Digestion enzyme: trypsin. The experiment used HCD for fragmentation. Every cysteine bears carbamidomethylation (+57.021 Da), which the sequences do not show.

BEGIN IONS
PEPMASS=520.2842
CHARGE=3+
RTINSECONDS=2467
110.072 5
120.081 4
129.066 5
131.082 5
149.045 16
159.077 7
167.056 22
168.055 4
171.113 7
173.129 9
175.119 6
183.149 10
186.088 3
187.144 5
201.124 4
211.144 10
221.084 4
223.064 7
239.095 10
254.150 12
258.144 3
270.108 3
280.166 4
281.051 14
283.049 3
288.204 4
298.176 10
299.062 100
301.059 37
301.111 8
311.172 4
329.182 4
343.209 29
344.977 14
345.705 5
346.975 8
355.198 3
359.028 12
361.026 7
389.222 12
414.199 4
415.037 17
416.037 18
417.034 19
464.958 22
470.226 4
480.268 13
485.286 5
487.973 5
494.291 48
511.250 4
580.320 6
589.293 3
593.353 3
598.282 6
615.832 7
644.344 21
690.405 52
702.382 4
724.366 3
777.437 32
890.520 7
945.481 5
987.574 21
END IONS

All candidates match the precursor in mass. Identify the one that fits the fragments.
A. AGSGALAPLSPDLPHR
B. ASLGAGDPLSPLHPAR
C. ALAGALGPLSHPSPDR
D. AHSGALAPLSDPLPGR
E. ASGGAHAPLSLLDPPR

ASLGAGDPLSPLHPAR, option B.

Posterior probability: 99%
Interpreted peaks: 175.119 y1, 343.209 y3, 480.268 y4, 593.353 y5, 690.405 y6, 345.705 y6++, 777.437 y7, 389.222 y7++, 890.520 y8, 987.574 y9, 494.291 y9++, 580.320 y11++, 615.832 y12++, 644.344 y13++, 159.077 b2, 329.182 b4, 485.286 y9-H2O++, 254.150 b3-H2O, 311.172 b4-H2O, 131.082 a2, 186.088 int(GAG), 258.144 int(SLG), 270.108 int(GDP), 280.166 int(PLS-H2O), 298.176 int(PLS), 110.072 immonium H